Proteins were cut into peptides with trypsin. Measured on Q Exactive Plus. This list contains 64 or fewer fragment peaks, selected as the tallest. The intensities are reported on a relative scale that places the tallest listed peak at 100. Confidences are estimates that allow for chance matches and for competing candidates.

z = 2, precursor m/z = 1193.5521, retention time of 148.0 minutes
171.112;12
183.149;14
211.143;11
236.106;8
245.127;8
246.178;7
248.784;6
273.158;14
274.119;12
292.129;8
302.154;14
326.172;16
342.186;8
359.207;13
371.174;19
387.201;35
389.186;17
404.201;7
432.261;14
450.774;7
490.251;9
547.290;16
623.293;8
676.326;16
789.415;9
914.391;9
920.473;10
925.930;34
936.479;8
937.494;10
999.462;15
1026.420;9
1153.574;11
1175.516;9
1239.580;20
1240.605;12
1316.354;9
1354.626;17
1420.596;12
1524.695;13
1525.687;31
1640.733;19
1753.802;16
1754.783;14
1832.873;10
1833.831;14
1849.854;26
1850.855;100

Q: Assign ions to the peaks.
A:
- y_2, 246.178
- y_3, 432.261
- y_4, 547.290
- y_5, 676.326
- y_6, 789.415
- y_7, 936.479
- y_10, 1239.580
- y_11, 1354.626
- y_13, 1525.687
- y_14, 1640.733
- y_15, 1753.802
- y_16, 1850.855
- y_16^2, 925.930
- y_17^2, 999.462
- b_2, 171.112
- b_3, 302.154
- b_4, 389.186
- y_16-NH3, 1833.831
- b_4-H2O, 371.174
- int PL-CO, 183.149
- int PL, 211.143
- int FP, 245.127
- int PLD, 326.172

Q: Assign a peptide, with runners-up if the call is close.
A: GLMSFPLDGNN[+0.9840]STDFIEDWVK
Match confidence: 0.90
Runners-up: GLMSFPLDGN[+0.9840]NSTDFIEDWVK, probability 0.05
Positional isomers that this scan does not fully resolve.

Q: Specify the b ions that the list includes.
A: b2, b3 and b4.

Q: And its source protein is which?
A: Beta carbonic anhydrase 1, chloroplastic (BCA1, P27140), residues 235 to 255; number of other genes with the same peptide: 8.

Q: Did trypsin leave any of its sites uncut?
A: No missed sites.

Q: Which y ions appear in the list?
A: y2, y3, y4, y5, y6, y7, y10, y11, y13, y14, y15, y16 and y17.